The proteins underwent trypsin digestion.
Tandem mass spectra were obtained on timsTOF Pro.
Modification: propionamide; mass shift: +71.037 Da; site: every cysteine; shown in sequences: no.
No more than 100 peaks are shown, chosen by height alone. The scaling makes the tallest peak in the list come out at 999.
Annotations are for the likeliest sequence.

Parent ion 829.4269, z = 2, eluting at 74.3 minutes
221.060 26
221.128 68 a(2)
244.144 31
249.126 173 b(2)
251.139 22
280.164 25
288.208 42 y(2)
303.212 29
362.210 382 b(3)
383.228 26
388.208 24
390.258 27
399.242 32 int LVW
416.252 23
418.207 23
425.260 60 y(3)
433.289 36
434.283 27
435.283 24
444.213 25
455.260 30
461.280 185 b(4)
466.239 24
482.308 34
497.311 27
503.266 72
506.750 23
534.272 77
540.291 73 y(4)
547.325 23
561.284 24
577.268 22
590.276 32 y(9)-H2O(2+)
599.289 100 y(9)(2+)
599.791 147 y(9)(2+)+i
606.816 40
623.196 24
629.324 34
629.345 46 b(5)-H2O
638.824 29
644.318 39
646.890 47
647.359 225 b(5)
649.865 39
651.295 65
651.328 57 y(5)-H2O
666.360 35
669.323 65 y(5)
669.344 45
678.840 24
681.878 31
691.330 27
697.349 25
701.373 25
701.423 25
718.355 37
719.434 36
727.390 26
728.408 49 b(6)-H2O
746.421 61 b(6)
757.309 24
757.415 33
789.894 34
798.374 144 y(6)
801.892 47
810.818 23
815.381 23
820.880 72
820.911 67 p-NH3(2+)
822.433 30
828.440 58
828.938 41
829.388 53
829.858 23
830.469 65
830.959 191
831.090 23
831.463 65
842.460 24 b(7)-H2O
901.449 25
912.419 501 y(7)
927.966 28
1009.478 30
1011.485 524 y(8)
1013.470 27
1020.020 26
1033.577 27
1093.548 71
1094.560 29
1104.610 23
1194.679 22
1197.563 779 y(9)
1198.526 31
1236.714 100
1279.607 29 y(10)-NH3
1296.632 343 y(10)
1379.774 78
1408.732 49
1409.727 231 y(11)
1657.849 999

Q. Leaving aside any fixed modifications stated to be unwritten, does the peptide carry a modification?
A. No, nothing to report.

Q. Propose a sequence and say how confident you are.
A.
#1 TFLVWVNEEDHLR 0.99

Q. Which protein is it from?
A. Creatine kinase B-type (CKB, P12277), residues 224 to 236.

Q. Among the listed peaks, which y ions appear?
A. y2, y3, y4, y5, y6, y7, y8, y9, y10 and y11.

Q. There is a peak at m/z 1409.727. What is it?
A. That's y(11) at m/z 1409.727, in other words the last 11 residues (LVWVNEEDHLR), charge 1+.

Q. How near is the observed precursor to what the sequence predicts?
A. Calculated m/z: 829.4203; error: +8.0 ppm.